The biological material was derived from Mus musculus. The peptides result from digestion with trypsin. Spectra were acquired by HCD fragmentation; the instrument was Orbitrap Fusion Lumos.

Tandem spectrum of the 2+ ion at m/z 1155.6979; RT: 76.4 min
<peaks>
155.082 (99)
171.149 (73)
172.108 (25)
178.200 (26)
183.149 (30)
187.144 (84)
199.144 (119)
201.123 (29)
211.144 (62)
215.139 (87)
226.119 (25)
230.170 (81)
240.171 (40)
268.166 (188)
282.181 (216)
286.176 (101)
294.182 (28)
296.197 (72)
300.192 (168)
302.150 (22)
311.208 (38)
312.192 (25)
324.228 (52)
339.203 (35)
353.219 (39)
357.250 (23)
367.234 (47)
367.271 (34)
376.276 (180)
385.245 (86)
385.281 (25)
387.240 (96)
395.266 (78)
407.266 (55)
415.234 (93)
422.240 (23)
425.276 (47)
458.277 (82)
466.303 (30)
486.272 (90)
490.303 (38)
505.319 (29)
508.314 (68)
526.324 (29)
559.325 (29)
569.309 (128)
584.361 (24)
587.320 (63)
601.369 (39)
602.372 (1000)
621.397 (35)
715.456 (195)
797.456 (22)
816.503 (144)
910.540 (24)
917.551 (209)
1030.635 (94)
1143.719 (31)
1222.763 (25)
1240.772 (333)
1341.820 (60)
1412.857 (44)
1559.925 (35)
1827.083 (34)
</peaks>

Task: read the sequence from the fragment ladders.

For precursor m/z 1155.6979 and charge 2+: neutral mass 2309.381 Da.

y series, C-terminal end first, starting from the mass of water plus a proton (19.018):
y1 376.276: +357.258 = K(+229.16)
y2 505.319: +129.043 = E
y3 602.372: +97.053 = P
y4 715.456: +113.084 = L/I
y5 816.503: +101.047 = T
y6 917.551: +101.048 = T
y7 1030.635: +113.084 = L/I
y8 1143.719: +113.084 = L/I
y9 1240.772: +97.053 = P
y10 1341.820: +101.048 = T
y11 1412.857: +71.037 = A
y12 1559.925: +147.068 = F
y? 1827.083: +267.158 = a gap (residues unknown)
Whole peptide (MH+) minus the last y ion: 483.31 = a gap (residues unknown)

b series (read from the N-terminus; start 1.007, a proton):
b2 199.144: +198.137 = tentatively V + V
b3 300.192: +101.048 = T

Between the cleavages of b 300.192 and y 1827.083, by the precursor mass: 184.12 = a gap consistent with A + L/I

From these steps alone: (198.137 Da)T(184.12 Da)(267.158 Da)FATPLLTTLPEK[TMT6plex]. L stands for leucine or isoleucine, which have the same mass.

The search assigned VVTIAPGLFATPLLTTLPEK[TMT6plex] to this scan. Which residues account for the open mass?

VV weighs 198.137, for the gap of 198.137.
IA weighs 184.121, for the gap of 184.12.
PGL weighs 267.158, for the gap of 267.158.
Calculated mass 2309.381 Da; observed 2309.381 Da.

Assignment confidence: very strong
Marked peaks: int PG = 155.082, a2 = 171.149, int PL-CO = 183.149, int TI-CO = 187.144, b2 = 199.144, int VT = 201.123, int PL = 211.144, int TI = 215.139, int APG = 226.119, tag ion = 230.170, int PGL = 268.166, b3-H2O = 282.181, int TIA = 286.176, int TPL-H2O = 294.182, b3 = 300.192, int TPL = 312.192, int PLL = 324.228, int IAPG = 339.203, y1 = 376.276, int VTIA = 385.245, b4-H2O = 395.266, int PGLF = 415.234, int TPLL = 425.276, b5-H2O = 466.303, int PGLFA = 486.272, y2 = 505.319, int PLLTT = 526.324, y3-H2O = 584.361, int PGLFAT = 587.320, y3 = 602.372, y4 = 715.456, y5 = 816.503, y6 = 917.551, y7 = 1030.635, y8 = 1143.719, y9-H2O = 1222.763, y9 = 1240.772, y10 = 1341.820, y11 = 1412.857, y12 = 1559.925, y15 = 1827.083